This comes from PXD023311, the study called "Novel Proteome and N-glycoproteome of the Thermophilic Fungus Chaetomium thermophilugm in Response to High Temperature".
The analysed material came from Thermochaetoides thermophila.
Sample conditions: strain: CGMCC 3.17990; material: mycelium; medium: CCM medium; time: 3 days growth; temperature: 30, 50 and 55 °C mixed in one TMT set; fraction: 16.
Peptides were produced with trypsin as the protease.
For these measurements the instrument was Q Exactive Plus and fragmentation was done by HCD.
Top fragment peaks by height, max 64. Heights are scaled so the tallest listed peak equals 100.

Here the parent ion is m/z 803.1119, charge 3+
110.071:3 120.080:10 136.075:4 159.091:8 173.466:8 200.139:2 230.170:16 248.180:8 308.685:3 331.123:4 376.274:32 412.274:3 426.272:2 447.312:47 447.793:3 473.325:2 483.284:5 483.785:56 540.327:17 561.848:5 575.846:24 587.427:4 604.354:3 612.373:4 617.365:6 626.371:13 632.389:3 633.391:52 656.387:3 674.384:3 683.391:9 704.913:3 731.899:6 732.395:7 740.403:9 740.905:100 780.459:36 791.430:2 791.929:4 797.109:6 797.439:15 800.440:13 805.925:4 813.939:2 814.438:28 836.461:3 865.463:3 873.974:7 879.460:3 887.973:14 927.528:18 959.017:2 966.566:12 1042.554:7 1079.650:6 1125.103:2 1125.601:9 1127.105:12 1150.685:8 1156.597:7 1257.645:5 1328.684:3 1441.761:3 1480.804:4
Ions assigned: 376.274 y(1); 447.312 y(2); 633.391 y(3); 780.459 y(4); 927.528 y(5); 1042.554 y(6); 1156.597 y(7); 1257.645 y(8); 1328.684 y(9); 1441.761 y(10); 587.427 b(1); 426.272 b(3) 2+; 966.566 b(4); 483.785 b(4) 2+; 1079.650 b(5); 540.327 b(5) 2+; 1150.685 b(6); 575.846 b(6) 2+; 626.371 b(7) 2+; 683.391 b(8) 2+; 1480.804 b(9); 740.905 b(9) 2+; 814.438 b(10) 2+; 887.973 b(11) 2+; 308.685 y(3)-NH3 2+; 617.365 b(7)-H2O 2+; 674.384 b(8)-H2O 2+; 731.899 b(9)-H2O 2+; 732.395 b(9)-NH3 2+; 805.925 b(10)-NH3 2+; 879.460 b(11)-NH3 2+; 797.109 p-H2O 3+; 797.439 p-NH3 3+; 331.123 TND internal; 120.080 imm(F); 136.075 imm(Y); 159.091 imm(W); 230.170 whole tag
Peptide call: (+229.16)-K(+229.16)TYDLATNDFFWAK(+229.16) - high
Matched intensity: 83% | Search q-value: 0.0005 | Protein match: Uncharacterized protein (CTHT_0062650, G0SE67) | Taxon: Chaetomium thermophilum | Observed mass: 2406.314 Da